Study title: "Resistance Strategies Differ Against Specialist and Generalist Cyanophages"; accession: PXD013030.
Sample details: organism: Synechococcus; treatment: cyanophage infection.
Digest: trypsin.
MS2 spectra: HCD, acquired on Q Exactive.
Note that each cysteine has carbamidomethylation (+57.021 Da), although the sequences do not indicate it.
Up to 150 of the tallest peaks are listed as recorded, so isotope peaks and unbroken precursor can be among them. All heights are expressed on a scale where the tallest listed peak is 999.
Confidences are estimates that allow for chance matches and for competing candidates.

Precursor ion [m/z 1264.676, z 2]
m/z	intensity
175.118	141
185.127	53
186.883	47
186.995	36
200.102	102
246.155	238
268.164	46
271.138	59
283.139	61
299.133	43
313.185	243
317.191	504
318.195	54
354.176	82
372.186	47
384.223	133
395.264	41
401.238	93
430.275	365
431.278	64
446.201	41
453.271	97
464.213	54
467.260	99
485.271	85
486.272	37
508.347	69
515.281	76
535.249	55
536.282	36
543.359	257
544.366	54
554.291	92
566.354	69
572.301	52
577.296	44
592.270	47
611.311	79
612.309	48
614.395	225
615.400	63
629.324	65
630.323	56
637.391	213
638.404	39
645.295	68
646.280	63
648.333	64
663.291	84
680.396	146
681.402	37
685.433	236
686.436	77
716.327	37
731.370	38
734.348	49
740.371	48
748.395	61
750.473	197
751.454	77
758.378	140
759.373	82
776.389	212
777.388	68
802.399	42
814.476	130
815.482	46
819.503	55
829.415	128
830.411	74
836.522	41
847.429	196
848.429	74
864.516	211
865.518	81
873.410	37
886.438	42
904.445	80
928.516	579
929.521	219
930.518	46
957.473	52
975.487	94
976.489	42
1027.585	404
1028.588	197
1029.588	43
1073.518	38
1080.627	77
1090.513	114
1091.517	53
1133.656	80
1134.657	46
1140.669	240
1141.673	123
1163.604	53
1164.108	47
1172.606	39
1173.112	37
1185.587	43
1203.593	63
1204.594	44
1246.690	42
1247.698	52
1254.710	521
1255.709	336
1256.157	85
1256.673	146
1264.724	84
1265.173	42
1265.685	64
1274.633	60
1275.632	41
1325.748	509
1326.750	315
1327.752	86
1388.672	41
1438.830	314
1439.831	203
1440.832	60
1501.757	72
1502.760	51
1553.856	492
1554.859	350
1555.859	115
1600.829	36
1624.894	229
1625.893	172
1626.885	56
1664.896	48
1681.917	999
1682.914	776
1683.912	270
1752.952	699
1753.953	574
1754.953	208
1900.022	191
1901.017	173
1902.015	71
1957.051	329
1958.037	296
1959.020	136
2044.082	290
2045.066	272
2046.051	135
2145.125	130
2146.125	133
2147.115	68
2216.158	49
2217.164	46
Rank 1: IAQATSGFAGADLANLVNEAALLAAR - 99%
Modified residues: none
Molecular formula: C110H182N32O36
Theoretical neutral mass: 2527.3395 Da
Bonds covered: 24 of 25
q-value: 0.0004
Observed mass: 2527.337 Da
Order not shown by the fragments: I1-A2
Fragment matches: 175.118 [y1]; 185.127 [b2]; 200.102 [int AQ]; 246.155 [y2]; 271.138 [int AQA]; 313.185 [b3]; 317.191 [y3]; 318.195 [y3 isotope]; 372.186 [int AQAT]; 384.223 [b4]; 430.275 [y4]; 431.278 [y4 isotope]; 467.260 [b5-H2O]; 485.271 [b5]; 486.272 [b5 isotope]; 543.359 [y5]; 544.366 [y5 isotope]; 554.291 [b6-H2O]; 572.301 [b6]; 611.311 [b7-H2O]; 612.309 [b7-H2O isotope]; 614.395 [y6]; 615.400 [y6 isotope]; 629.324 [b7]; 685.433 [y7]; 686.436 [y7 isotope]; 748.395 [a8]; 758.378 [b8-H2O]; 776.389 [b8]; 777.388 [b8 isotope]; 814.476 [y8]; 815.482 [y8 isotope]; 829.415 [b9-H2O]; 830.411 [b9-H2O isotope]; 847.429 [b9]; 848.429 [b9 isotope]; 886.438 [b10-H2O]; 904.445 [b10]; 928.516 [y9]; 929.521 [y9 isotope]; 930.518 [y9 2nd isotope]; 957.473 [b11-H2O]; 975.487 [b11]; 976.489 [b11 isotope]; 1027.585 [y10]; 1028.588 [y10 isotope]; 1029.588 [y10 2nd isotope]; 1090.513 [b12]; 1091.517 [b12 isotope]; 1140.669 [y11]; 1141.673 [y11 isotope]; 1163.604 [y24-H2O++]; 1164.108 [y24-H2O++ isotope]; 1172.606 [y24++]; 1173.112 [y24++ isotope]; 1185.587 [b13-H2O]; 1203.593 [b13]; 1204.594 [b13 isotope]; 1254.710 [y12]; 1255.709 [y12 isotope]; 1256.157 [precursor-NH3++]; 1274.633 [b14]; 1275.632 [b14 isotope]; 1325.748 [y13]; 1326.750 [y13 isotope]; 1327.752 [y13 2nd isotope]; 1388.672 [b15]; 1438.830 [y14]; 1439.831 [y14 isotope]; 1440.832 [y14 2nd isotope]; 1501.757 [b16]; 1502.760 [b16 isotope]; 1553.856 [y15]; 1554.859 [y15 isotope]; 1555.859 [y15 2nd isotope]; 1600.829 [b17]; 1624.894 [y16]; 1625.893 [y16 isotope]; 1626.885 [y16 2nd isotope]; 1664.896 [y17-NH3]; 1681.917 [y17]; 1682.914 [y17 isotope]; 1683.912 [y17 2nd isotope]; 1752.952 [y18]; 1753.953 [y18 isotope]; 1754.953 [y18 2nd isotope]; 1900.022 [y19]; 1901.017 [y19 isotope]; 1902.015 [y19 2nd isotope]; 1957.051 [y20]; 2044.082 [y21]; 2145.125 [y22]; 2146.125 [y22 isotope]; 2147.115 [y22 2nd isotope]; 2216.158 [y23]; 2217.164 [y23 isotope]